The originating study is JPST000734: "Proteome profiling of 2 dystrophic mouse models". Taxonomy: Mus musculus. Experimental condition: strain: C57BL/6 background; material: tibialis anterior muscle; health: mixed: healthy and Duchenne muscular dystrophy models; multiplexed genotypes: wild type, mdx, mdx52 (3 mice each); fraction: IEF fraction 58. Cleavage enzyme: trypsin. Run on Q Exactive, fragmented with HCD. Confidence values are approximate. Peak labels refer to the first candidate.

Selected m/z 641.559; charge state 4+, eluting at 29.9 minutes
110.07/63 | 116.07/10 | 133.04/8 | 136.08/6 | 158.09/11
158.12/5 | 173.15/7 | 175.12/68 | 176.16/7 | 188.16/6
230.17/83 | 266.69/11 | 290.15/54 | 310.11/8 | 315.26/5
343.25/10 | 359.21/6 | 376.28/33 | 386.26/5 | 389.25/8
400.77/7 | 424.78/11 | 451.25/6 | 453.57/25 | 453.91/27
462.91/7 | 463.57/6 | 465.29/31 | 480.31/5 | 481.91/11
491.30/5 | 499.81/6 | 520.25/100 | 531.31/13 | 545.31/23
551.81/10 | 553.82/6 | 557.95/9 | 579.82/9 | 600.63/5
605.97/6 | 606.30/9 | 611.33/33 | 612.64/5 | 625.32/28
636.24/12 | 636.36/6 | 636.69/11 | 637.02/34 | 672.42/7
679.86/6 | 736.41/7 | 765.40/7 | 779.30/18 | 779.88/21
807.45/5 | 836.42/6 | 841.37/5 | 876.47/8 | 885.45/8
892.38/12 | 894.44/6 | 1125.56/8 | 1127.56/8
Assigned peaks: 175.12 is y1; 290.15 is y2; 636.24 is y5; 779.30 is y6; 892.38 is y7; 400.77 is b3^2; 465.29 is b4^2; 545.31 is b5^2; 625.32 is b6^2; 462.91 is b7^3; 481.91 is b8^3; 779.88 is b9^2; 520.25 is b9^3; 836.42 is b10^2; 557.95 is b10^3; 158.09 is y1-17; 310.11 is internal HGD; 110.07 is imm H; 133.04 is imm C(cam); 230.17 is intact tag
Suggested sequence: [+229.1629]-VNK[+229.1629]EC[+57.0215]C[+57.0215]HGDLLE[+14.0157]C[+57.0215]ADDR
Estimated probability: 90%
PTMs: a TMT 6/10/11-plex tag on the N-terminus, a TMT 6/10/11-plex tag on K3, carbamidomethylation on C5, carbamidomethylation on C6, methylation on E12 and carbamidomethylation on C13 | Elemental formula: C98[13C]8H173N29[15N]2O36S3 | Calculated mass: 2562.2031 Da | Bonds covered: 12 of 16 | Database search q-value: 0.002 | Neutral mass: 2562.207 Da | Residues whose order the peaks leave open: V1-K3, C13-D15